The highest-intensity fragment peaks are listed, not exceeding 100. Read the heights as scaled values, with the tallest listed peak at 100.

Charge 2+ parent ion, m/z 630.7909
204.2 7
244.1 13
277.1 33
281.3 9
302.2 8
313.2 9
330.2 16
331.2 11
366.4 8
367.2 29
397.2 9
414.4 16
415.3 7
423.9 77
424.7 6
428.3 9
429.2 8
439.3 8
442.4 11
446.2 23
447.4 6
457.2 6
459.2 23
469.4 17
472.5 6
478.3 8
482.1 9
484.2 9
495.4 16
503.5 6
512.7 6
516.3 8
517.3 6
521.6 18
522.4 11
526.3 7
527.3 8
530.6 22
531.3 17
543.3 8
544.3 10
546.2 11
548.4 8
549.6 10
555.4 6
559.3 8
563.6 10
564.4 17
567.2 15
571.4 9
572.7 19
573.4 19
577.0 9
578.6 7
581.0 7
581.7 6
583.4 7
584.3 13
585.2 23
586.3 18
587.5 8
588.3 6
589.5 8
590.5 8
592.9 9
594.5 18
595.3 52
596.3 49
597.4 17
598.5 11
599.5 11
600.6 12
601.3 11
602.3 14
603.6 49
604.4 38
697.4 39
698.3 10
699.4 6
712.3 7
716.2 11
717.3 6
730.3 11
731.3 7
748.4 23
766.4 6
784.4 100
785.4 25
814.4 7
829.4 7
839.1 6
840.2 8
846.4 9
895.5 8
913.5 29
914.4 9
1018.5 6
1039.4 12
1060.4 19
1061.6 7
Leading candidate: EAFESTTQYGK
Conf.: firm, 99%
Mods: none; Precursor error: +0.2 ppm; Bonds covered: 8 of 10; Source protein: 3-hydroxy-3-methylglutaryl coenzyme A reductase (TCDM_02105, V5B780); Neutral mass: 1259.567 Da; Residues whose order the peaks leave open: E1-A2, G10-K11
Matched peaks:
y2	204.2
b3-H2O	330.2
y3	367.2
y8++	457.2
b4-H2O	459.2
y4	495.4
b5-H2O	546.2
y5	596.3
y5 isotope	597.4
y6	697.4
y6 isotope	698.3
b7-H2O	748.4
y7	784.4
y7 isotope	785.4
y8-H2O	895.5
y8	913.5
y8 isotope	914.4
b9-H2O	1039.4
y9	1060.4

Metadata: The sample was sourced from Trypanosoma cruzi Dm28c. Recorded for this sample: strain: Dm28c; treatment: pull-down bait TcSub2. The proteins were cleaved with trypsin. Instrument | LTQ Orbitrap XL ETD. Expect fragment mass errors of up to 0.5 m/z.